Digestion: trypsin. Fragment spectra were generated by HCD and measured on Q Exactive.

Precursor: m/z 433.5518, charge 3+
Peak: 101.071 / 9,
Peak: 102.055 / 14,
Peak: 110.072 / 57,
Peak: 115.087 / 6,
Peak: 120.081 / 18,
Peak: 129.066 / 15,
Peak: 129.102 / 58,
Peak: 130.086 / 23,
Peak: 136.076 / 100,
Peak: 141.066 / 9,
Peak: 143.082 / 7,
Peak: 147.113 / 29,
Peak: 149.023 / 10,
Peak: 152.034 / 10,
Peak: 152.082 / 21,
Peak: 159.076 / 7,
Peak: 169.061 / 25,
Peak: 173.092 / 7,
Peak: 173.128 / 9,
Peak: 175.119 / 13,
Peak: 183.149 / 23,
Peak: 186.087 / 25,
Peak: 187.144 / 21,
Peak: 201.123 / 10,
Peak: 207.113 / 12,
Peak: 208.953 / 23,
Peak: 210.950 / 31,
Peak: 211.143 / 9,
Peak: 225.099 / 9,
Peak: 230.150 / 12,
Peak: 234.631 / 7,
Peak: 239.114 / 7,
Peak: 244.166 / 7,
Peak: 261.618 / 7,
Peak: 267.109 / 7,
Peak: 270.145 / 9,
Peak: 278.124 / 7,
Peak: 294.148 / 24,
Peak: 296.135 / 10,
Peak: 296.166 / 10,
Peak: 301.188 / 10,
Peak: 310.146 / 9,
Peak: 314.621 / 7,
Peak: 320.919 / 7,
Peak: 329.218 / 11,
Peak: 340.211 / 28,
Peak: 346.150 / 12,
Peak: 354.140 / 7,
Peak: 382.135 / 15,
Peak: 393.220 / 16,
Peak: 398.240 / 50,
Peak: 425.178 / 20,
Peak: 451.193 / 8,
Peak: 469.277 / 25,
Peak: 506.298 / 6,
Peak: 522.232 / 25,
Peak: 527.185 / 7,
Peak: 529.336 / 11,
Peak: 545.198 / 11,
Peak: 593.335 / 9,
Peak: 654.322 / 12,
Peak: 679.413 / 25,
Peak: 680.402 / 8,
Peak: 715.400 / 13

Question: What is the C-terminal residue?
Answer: That is lysine (K).

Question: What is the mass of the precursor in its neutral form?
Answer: The calculation (m/z − 1.00728) × 3 returns 1297.634 Da.

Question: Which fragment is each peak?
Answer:
- 147.113: y1 +K
- 294.148: y2 +M[Oxidation]
- 393.220: y3 +V
- 506.298: y4 +L
- 593.335: y5 +S
- 159.076: b2 +AS
- 296.135: b3 +H
- 425.178: b4 +E
- 522.232: b5 +P
- 261.618: b5++
- 310.146: b6++ +P
- 129.102: y1-H2O
- 130.086: y1-NH3
- 230.150: y2-CH4SO
- 329.218: y3-CH4SO
- 529.336: y5-CH4SO
- 141.066: b2-H2O
- 278.124: b3-H2O
- 354.140: int. SHE
- 451.193: int. SHEP
- 102.055: Imm-E
- 110.072: Imm-H

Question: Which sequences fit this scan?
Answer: ASHEPPSSLVM[Oxidation]K - confident, 99%

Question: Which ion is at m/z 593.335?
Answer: The peak at m/z 593.335 is assigned to y5, which represents the last 5 residues (SLVMK), charge 1+.

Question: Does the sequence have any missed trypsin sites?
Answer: None present.